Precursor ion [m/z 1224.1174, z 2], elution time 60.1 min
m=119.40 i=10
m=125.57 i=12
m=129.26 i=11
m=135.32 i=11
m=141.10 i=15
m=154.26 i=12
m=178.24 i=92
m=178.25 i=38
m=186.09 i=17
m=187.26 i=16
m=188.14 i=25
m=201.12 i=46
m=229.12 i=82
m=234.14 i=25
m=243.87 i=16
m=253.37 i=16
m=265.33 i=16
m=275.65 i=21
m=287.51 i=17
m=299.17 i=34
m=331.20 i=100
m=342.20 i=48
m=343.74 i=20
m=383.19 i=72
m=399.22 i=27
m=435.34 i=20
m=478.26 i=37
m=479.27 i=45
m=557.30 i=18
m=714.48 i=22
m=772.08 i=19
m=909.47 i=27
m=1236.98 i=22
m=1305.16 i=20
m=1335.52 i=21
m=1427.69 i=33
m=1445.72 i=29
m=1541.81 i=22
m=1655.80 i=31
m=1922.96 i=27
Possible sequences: {"DLLGQPAVDIFNQEGMQIFPSK": "probable"}
Modified residues: none; Molecular formula: C110H171N27O34S; Mass error: +0.0 ppm; Intensity explained: 42%; Bond coverage: 7 of 21; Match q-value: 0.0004; Organism: Prevotella intermedia; Measured neutral mass: 2446.220 Da; Stretches of unproven order: D1-L2, Q5-D9, I10-I18, S21-K22
Fragment ions:
201.12	a2
229.12	b2
234.14	y2
299.17	LGQ internal
331.20	y3
342.20	b3
383.19	PAVD internal
399.22	b4
478.26	y4
909.47	b9

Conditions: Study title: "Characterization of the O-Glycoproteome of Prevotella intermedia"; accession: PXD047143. This one is from Prevotella intermedia ATCC 25611 = DSM 20706. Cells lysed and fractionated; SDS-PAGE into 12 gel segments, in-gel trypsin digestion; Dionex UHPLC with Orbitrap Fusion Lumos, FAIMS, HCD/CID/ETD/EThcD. Sample details: strain: ATCC 25611. For digestion, trypsin was used. Spectra were acquired by HCD fragmentation; the instrument was Orbitrap Fusion Lumos.